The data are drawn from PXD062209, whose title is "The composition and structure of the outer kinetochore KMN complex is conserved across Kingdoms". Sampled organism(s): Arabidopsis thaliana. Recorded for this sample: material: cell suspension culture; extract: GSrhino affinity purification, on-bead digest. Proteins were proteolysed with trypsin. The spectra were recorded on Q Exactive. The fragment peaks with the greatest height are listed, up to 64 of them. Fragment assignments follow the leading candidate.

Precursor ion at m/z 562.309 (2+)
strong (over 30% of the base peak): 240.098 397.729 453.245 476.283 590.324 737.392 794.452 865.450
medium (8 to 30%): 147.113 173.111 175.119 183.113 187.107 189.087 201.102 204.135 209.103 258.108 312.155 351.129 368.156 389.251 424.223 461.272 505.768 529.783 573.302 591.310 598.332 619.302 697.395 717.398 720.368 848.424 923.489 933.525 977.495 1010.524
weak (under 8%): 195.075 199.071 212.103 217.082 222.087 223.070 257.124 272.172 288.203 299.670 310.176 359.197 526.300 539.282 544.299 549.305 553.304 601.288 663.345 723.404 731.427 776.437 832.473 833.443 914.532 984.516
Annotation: y1 +K = 147.11 | y2 +G = 204.14 | y5 +GSI = 461.27 | y6 +H = 598.33 | y6^2 = 299.67 | y7 +V = 697.40 | y8 +P = 794.45 | y8^2 = 397.73 | y9 +E = 923.49 | y10 +S = 1010.52 | y10^2 = 505.77 | b6 = 663.35 | b7 +G = 720.37 | b10 +SIG = 977.50 | y2-17 = 187.11 | y8-18 = 776.44 | y9-18^2 = 453.25 | b2-18 = 183.11 | b3-18 = 312.16 | parent-18^2 = 553.30
Match: LSEPVHGSIGK - almost certain, 99%
Calculated mass: 1122.6033 Da
Intensity explained: 40%
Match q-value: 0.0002
Measured neutral mass: 1122.603 Da
Residues whose order the peaks leave open: S8-I9